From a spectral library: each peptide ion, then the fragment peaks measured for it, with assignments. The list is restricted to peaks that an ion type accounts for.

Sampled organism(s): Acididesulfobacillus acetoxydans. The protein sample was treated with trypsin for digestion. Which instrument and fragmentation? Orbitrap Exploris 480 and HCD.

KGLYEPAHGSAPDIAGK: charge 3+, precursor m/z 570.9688
110.0718 -- 505 (H immonium)
129.1029 -- 999 (y1-H2O)
136.0765 -- 489 (Y immonium)
143.1190 -- 126 (int(GL-CO))
147.1141 -- 207 (y1)
171.1138 -- 118 (int(GL))
186.1240 -- 118 (b2)
204.1358 -- 301 (y2)
275.1732 -- 155 (y3)
388.2593 -- 133 (y4)
448.7373 -- 122 (b8^2)
476.7497 -- 405 (y10^2)
560.7954 -- 263 (y12^2)
565.2930 -- 364 (prec-NH3^3)
600.3342 -- 232 (y6)
662.3265 -- 328 (b13^2)
706.8482 -- 138 (y14^2)
758.4080 -- 102 (y8)
759.4072 -- 302 (b7)
791.8973 -- 342 (y16^2)
815.4319 -- 410 (y9)
Est. probability: 99%